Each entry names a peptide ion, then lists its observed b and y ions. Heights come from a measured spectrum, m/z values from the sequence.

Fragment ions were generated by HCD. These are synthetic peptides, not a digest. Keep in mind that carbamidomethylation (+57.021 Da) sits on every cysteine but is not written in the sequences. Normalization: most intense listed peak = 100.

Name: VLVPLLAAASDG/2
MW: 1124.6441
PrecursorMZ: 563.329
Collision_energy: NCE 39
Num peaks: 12
191.066 43 y2
213.160 100 b2
278.098 23 y3
312.228 6 b3
349.135 4 y4
409.281 3 b4
420.173 4 y5
491.210 2 y6
522.365 8 b5
635.449 11 b6
706.486 7 b7
777.523 2 b8

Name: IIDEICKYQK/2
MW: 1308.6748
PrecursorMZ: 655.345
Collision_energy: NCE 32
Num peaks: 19
147.113 14 y1
227.175 25 b2
275.171 5 y2
342.202 17 b3
420.226 5 y6(2+)
438.235 15 y3
484.747 7 y7(2+)
542.261 21 y8(2+)
566.330 12 y4
584.329 2 b5
598.803 28 y9(2+)
726.360 39 y5
744.360 1 b6
839.444 22 y6
968.487 17 y7
1035.518 5 b8
1083.514 100 y8
1163.577 3 b9
1196.598 11 y9

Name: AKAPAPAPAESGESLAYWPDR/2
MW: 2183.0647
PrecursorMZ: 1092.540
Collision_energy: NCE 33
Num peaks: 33
175.119 31 y1
200.139 27 b2
271.176 26 b3
368.229 30 b4
387.199 67 y3
439.266 43 b5
536.319 9 b6
573.278 46 y4
607.356 29 b7
736.341 23 y5
775.446 2 b9
789.365 95 y14(2+)
807.378 25 y6
824.884 9 y15(2+)
873.410 100 y16(2+)
904.489 3 b10
908.929 17 y17(2+)
920.462 10 y7
957.455 89 y18(2+)
992.974 40 y19(2+)
1007.495 31 y8
1057.021 7 y20(2+)
1136.537 5 y9
1193.559 25 y10
1280.591 45 y11
1409.633 23 y12
1480.670 12 y13
1577.723 92 y14
1611.801 2 b17
1648.760 13 y15
1745.813 44 y16
1816.850 2 y17
1913.903 5 y18

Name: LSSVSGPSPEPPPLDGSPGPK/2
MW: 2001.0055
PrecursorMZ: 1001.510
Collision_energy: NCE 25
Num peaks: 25
147.113 3 y1
398.240 11 y4
474.256 4 b5
531.277 14 b6
531.285 14 y11(2+)
542.293 17 y6
644.333 10 y13(2+)
715.362 10 b8
736.375 21 y15(2+)
764.886 40 y16(2+)
808.402 36 y17(2+)
857.936 10 y18(2+)
867.457 6 y9
901.452 12 y19(2+)
941.457 32 b10
964.510 11 y10
1038.510 3 b11
1061.563 100 y11
1190.605 4 y12
1287.658 47 y13
1460.727 4 b15
1471.743 22 y15
1528.764 12 y16
1604.780 6 b17
1615.796 10 y17